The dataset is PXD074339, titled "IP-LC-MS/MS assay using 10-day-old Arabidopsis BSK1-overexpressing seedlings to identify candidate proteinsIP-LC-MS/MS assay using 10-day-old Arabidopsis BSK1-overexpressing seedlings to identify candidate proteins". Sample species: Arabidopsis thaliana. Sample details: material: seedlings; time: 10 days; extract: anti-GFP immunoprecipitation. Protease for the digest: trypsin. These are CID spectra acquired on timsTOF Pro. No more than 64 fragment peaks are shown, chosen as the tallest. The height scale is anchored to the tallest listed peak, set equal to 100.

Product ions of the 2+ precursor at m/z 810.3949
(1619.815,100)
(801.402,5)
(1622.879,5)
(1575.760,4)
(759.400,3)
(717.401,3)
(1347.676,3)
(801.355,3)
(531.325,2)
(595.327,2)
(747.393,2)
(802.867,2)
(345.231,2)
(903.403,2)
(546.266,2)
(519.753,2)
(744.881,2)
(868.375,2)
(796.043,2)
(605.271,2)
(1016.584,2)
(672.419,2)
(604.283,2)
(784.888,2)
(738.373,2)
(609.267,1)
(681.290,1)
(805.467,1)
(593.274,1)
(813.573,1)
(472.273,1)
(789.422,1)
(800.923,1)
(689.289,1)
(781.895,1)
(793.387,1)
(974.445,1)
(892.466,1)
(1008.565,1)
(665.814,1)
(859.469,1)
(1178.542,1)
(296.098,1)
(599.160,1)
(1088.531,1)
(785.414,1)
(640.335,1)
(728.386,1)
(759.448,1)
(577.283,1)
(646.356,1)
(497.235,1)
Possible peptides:
1) GSKESDGLEADSVVAR (prob. 0.90)
PTMs: none | Chemical formula: C65H110N20O28 | Calculated mass: 1618.7798 Da | Precursor error: -2.8 ppm | Explained intensity: 11% | Observed mass: 1618.775 Da
Peak identities: 345.23 [y3] | 531.33 [y5] | 646.36 [y6] | 665.81 [y13-NH3²⁺] | 717.40 [y7] | 738.37 [y14²⁺] | 781.90 [y15²⁺] | 801.40 [parent-H2O²⁺] | 903.40 [b9] | 974.45 [b10]